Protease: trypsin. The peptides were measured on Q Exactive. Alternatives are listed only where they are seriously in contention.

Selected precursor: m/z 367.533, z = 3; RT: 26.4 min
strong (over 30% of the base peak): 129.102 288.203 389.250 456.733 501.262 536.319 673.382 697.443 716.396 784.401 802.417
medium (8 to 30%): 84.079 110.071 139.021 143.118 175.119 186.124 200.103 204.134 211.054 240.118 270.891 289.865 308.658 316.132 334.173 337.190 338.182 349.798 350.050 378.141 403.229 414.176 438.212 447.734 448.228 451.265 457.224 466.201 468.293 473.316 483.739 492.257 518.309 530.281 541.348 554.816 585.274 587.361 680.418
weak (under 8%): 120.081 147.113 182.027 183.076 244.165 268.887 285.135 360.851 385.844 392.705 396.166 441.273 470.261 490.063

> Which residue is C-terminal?
K (lysine).

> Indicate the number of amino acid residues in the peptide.
10 residues in total.

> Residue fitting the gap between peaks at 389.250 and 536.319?
A residue mass of 147.068, that of phenylalanine (F), matches the observed gap of 147.069.

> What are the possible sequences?
VAQEHFGKGK (99%)

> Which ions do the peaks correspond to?
110.071 imm H; 120.081 imm F; 129.102 y1-H2O; 143.118 a2; 147.113 y1; 186.124 y2-H2O; 200.103 internal AQ; 204.134 y2; 285.135 internal HF; 337.190 y6++; 389.250 y4; 392.705 y7-H2O++; 396.166 internal EHF-H2O; 414.176 internal EHF; 456.733 y8-H2O++; 466.201 internal AQEH; 492.257 y9-H2O++; 501.262 y9++; 536.319 y5; 673.382 y6; 802.417 y7

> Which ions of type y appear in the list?
y1, y2, y4, y5, y6, y7 and y9.

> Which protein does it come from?
Serotransferrin (Tf, Q921I1), residues 288 to 297.

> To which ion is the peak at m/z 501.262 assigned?
The identity of the m/z 501.262 peak is y9++: the last 9 residues (AQEHFGKGK), charge 2+.